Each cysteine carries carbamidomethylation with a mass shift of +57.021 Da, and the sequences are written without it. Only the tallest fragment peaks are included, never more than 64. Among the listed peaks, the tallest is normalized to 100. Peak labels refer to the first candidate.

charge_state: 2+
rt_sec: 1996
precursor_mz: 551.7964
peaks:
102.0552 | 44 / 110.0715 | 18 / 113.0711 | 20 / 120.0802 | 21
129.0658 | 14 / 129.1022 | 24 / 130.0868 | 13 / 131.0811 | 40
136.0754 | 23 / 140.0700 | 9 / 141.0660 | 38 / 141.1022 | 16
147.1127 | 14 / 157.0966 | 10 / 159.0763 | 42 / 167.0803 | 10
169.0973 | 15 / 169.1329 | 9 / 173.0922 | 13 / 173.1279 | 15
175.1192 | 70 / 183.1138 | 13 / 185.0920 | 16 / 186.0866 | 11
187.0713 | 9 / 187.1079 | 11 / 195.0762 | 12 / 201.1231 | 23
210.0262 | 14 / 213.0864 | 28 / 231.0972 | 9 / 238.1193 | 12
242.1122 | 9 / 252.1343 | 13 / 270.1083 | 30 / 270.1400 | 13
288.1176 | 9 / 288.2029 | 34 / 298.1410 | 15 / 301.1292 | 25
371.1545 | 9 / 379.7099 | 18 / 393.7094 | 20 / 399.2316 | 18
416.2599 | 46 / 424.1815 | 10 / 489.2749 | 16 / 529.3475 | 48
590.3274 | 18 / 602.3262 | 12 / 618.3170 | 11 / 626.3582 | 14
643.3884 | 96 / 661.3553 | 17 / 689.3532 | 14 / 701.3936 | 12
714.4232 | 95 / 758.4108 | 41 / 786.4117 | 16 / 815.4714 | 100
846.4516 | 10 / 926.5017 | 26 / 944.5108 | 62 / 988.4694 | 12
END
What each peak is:
- y1, 175.1192
- y2, 288.2029
- y3, 416.2599
- y4, 529.3475
- y5, 643.3884
- y6, 714.4232
- y7, 815.4714
- y8, 944.5108
- b2, 159.0763
- b3, 288.1176
- y3-NH3, 399.2316
- y5-NH3, 626.3582
- y8-H2O, 926.5017
- b2-H2O, 141.0660
- b3-H2O, 270.1083
- b4-H2O, 371.1545
- a2, 131.0811
- TA internal, 173.0922
- AN internal, 186.0866
- TE-H2O internal, 213.0864
- TE internal, 231.0972
- immonium E, 102.0552
Peptide: GTETANLQIR (confident)
PTMs: none | Precursor error: +0.4 ppm | Intensity explained: 58% | Bond coverage: 8 of 9 | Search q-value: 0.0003 | Observed mass: 1101.578 Da

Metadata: Peptides were generated by digestion with trypsin.